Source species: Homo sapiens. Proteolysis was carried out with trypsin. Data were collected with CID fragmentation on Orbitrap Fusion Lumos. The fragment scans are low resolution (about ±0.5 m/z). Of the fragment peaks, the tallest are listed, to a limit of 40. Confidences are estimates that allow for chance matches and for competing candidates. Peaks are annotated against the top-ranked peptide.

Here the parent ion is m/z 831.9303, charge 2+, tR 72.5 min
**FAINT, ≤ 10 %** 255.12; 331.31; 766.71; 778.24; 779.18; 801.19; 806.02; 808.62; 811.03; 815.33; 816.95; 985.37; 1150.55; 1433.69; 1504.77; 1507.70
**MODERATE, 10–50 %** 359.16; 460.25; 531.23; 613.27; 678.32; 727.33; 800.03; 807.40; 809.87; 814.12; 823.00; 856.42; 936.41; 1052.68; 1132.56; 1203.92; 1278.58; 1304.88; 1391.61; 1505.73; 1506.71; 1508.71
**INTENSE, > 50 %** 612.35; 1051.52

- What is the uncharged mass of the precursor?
  1661.846 Da, i.e. (m/z − 1.00728) × 2.

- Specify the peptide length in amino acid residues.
  A total of 12 residues.

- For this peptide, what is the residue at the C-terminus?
  Arginine, symbol R.

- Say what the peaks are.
  y5 612.35
y6 +D 727.33
y7 +E 856.42
y8 +E 985.37
y9 +F 1132.56
b1 +(tmt)-E 359.16
b2 +T 460.25
b3 +A 531.23
b4 +F 678.32
b5 +E 807.40
b6 +E 936.41
b7 +D 1051.52
b8 +V 1150.55
b9 +Q 1278.58
b10 +L 1391.61
y2-NH3 255.12
a1 331.31
parent-H2O^2 823.00
y5 iso1 613.27
b7 iso1 1052.68

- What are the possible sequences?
  #1 (tmt)-ETAFEEDVQLPR: confident

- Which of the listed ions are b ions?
  b1, b2, b3, b4, b5, b6, b7, b8, b9 and b10.

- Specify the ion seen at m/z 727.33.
  m/z 727.33 is labelled y6, which refers to the last 6 residues (DVQLPR), charge 1+.

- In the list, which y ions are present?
  y5, y6, y7, y8 and y9.